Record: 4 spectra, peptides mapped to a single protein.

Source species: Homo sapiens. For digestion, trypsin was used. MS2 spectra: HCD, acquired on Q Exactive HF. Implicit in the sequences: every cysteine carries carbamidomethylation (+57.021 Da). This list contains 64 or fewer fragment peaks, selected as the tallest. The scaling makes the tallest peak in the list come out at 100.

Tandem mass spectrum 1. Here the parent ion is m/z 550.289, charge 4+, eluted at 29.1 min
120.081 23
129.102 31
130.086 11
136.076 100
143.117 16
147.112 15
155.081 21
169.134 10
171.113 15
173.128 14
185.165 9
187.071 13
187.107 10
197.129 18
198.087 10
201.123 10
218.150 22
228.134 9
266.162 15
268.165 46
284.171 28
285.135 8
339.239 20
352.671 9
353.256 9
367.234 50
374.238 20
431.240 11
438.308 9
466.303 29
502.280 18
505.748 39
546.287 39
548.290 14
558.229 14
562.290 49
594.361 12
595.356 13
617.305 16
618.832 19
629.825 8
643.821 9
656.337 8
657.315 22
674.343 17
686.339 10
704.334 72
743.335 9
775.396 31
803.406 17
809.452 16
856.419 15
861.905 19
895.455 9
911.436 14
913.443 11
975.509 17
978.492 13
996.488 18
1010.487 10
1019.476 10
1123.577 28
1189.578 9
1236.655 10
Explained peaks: 147.112 y1, 218.150 y2, 374.238 y4, 546.287 y6, 674.343 y7, 775.396 y8, 975.509 y10, 197.129 b2, 367.234 b4, 466.303 b5, 594.361 b6, 895.455 b9, 996.488 b10, 129.102 y1-H2O, 130.086 y1-NH3, 201.123 y2-NH3, 656.337 y7-H2O, 657.315 y7-NH3, 643.821 y13-NH3 2+, 978.492 b10-H2O, 169.134 a2, 339.239 a4, 438.308 a5, 228.134 internal GVA, 268.165 internal PVA
Proposed peptide: VPVAVQGEDTVQSLTQGDGVAK (0.98)

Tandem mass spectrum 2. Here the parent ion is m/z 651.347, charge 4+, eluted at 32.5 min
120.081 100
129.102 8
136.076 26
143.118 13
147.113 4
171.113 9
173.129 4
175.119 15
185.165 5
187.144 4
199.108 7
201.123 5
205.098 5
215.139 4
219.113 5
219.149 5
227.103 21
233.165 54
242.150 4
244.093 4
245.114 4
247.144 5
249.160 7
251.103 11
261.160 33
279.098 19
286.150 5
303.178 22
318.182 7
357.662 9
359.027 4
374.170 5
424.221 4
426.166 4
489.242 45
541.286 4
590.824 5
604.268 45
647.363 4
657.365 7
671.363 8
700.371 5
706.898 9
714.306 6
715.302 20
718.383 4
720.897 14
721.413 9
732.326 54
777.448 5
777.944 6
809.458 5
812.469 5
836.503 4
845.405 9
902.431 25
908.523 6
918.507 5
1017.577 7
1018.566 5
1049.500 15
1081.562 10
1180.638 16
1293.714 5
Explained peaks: 175.119 y1, 303.178 y2, 489.242 y4, 604.268 y5, 732.326 y6, 845.405 y7, 902.431 y8, 1049.500 y9, 261.160 b2, 424.221 b3, 836.503 b7, 671.363 b12 2+, 720.897 b13 2+, 286.150 y2-NH3, 715.302 y6-NH3, 357.662 y6-H2O 2+, 1081.562 y20-NH3 2+, 233.165 a2, 143.118 internal GI-CO, 171.113 internal GI, 205.098 internal FG, 219.113 internal AF, 219.149 internal FV-CO, 242.150 internal IQ, 244.093 internal QD, 247.144 internal FV, 318.182 internal AFV, 120.081 immonium F, 136.076 immonium Y
Proposed peptide: FLYGKKVEGTAFVIFGIQDGEQR (0.99)

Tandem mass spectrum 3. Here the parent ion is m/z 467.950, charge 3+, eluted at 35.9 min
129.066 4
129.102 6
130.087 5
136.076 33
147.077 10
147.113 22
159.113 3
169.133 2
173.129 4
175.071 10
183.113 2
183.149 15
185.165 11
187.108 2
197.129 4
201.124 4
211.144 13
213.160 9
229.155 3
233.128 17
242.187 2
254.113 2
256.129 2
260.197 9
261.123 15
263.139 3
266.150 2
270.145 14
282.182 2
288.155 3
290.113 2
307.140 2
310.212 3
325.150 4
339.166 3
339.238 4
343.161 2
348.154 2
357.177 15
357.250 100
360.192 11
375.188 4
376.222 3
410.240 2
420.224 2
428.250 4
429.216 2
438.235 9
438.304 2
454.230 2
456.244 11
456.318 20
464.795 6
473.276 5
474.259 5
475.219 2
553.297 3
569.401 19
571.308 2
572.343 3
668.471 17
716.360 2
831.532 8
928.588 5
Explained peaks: 147.113 y1, 260.197 y2, 357.250 y3, 456.318 y4, 569.401 y5, 668.471 y6, 831.532 y7, 928.588 y8, 464.795 y8 2+, 175.071 b2, 288.155 b3, 375.188 b4, 474.259 b5, 571.308 b6, 129.102 y1-H2O, 130.087 y1-NH3, 242.187 y2-H2O, 339.238 y3-H2O, 438.304 y4-H2O, 270.145 b3-H2O, 357.177 b4-H2O, 456.244 b5-H2O, 553.297 b6-H2O, 716.360 b7-H2O, 147.077 a2, 159.113 internal SV-CO, 169.133 internal VP-CO, 173.129 internal SL-CO, 183.113 internal SL-H2O, 183.149 internal PL-CO, 185.165 internal VI-CO, 187.108 internal SV, 197.129 internal VP, 201.124 internal SL, 211.144 internal PL, 213.160 internal VI, 233.128 internal PY-CO, 261.123 internal PY, 263.139 internal YV, 310.212 internal IVP, 360.192 internal VPY, 376.222 internal YVI, 473.276 internal PYVI, 572.343 internal PYVIV, 136.076 immonium Y
Proposed peptide: SSLSVPYVIVPLK (0.99)

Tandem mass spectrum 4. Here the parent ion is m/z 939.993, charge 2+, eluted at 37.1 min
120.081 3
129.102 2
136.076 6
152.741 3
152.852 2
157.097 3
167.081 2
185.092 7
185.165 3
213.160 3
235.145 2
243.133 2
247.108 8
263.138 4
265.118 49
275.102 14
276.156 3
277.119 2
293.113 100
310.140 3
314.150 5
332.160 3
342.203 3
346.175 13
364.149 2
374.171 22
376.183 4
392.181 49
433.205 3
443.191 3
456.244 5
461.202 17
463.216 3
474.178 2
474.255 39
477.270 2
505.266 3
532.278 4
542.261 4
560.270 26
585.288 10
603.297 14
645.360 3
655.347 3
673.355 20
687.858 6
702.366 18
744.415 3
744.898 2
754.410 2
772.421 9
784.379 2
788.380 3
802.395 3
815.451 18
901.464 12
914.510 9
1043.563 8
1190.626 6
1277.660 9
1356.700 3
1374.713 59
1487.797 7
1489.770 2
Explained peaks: 276.156 y2, 474.255 y4, 603.297 y5, 702.366 y6, 815.451 y7, 914.510 y8, 1043.563 y9, 1190.626 y10, 1277.660 y11, 1374.713 y12, 687.858 y12 2+, 1487.797 y13, 293.113 b2, 392.181 b3, 505.266 b4, 129.102 y1-H2O, 456.244 y4-H2O, 585.288 y5-H2O, 1356.700 y12-H2O, 275.102 b2-H2O, 374.171 b3-H2O, 265.118 a2, 477.270 a4, 157.097 internal PS-CO, 167.081 internal PS-H2O, 185.092 internal PS, 185.165 internal VL-CO, 213.160 internal VL, 235.145 internal YV-CO, 263.138 internal YV, 277.119 internal FE, 314.150 internal PSF-H2O, 332.160 internal PSF, 342.203 internal EVI, 364.149 internal SFE, 376.183 internal FEV, 461.202 internal PSFE, 463.216 internal SFEV, 560.270 internal PSFEV, 673.355 internal PSFEVI, 120.081 immonium F, 136.076 immonium Y
Proposed peptide: EYVLPSFEVIVEPTEK (0.99)

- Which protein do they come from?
  Complement C3 (C3, P01024).